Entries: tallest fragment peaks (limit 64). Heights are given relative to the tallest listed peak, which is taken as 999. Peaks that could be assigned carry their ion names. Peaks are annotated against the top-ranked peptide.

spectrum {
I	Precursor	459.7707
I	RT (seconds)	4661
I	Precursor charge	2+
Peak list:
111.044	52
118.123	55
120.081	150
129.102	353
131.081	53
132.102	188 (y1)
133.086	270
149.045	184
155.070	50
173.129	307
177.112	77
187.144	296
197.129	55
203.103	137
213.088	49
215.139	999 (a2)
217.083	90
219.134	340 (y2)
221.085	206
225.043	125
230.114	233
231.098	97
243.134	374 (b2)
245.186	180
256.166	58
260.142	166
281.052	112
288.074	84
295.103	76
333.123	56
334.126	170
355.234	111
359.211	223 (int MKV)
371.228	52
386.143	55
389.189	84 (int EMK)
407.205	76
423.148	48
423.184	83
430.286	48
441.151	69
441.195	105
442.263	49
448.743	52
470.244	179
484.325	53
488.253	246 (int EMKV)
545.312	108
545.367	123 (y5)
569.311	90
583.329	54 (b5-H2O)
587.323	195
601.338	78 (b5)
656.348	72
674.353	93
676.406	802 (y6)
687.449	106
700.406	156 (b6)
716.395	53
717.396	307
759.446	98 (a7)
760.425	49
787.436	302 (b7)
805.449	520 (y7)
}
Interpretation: IEMKVVSL
How sure: 99%
Modifications: none
Formula: C41H75N9O12S
Calculated monoisotopic mass: 917.5256 Da
Error: +1.4 ppm
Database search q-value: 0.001

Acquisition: Taxonomy: Homo sapiens. Sample conditions: material: primary tumor tissue (large intestine); clinical group: colorectal adenocarcinoma; extract: HLA class I peptides (W6/32 immunoprecipitation). Take into account that no protease digestion was applied to these peptides. Tandem mass spectra were obtained on Orbitrap Ascend.